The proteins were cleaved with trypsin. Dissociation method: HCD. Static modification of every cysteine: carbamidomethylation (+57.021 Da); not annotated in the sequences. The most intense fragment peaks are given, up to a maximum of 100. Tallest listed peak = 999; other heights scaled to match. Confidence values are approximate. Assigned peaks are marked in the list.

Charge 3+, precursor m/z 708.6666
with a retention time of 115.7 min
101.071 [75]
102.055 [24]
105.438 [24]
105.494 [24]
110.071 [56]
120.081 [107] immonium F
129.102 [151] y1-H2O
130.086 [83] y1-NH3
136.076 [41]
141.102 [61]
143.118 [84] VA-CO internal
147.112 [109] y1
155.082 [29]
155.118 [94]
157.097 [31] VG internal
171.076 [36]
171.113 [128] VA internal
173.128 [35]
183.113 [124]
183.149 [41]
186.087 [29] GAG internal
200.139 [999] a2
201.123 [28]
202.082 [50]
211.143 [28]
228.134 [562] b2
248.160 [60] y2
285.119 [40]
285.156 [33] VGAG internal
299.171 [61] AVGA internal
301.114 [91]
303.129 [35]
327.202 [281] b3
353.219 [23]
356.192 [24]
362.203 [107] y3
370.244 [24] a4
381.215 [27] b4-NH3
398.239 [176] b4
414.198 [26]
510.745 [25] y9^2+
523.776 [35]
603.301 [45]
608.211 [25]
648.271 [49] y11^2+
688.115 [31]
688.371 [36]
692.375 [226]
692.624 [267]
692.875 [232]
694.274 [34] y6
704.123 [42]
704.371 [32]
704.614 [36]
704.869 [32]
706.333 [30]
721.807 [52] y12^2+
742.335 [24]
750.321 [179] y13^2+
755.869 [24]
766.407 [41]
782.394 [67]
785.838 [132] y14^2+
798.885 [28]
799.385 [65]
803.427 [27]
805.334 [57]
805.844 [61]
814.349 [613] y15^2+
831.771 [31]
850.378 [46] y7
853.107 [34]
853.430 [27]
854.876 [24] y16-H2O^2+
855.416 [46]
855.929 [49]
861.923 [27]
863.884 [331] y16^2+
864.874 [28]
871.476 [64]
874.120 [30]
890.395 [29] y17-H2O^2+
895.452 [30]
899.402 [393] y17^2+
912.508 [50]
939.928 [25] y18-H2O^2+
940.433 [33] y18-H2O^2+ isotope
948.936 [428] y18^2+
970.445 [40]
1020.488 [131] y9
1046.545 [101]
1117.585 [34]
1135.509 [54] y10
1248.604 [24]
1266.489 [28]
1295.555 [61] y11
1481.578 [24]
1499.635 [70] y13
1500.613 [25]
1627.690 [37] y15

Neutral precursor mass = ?
Using (m/z − 1.00728) × 3, the mass is 2122.978 Da.

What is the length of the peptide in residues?
Peptide length = 20 residues.

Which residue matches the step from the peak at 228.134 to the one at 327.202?
Taking the difference yields 99.068, in agreement with valine (V), residue mass 99.068.

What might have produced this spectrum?
NIVAVGAGFCDGLRCGDNTK, 0.99

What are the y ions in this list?
y1, y2, y3, y6, y7, y9, y10, y11, y12, y13, y14, y15, y16, y17 and y18.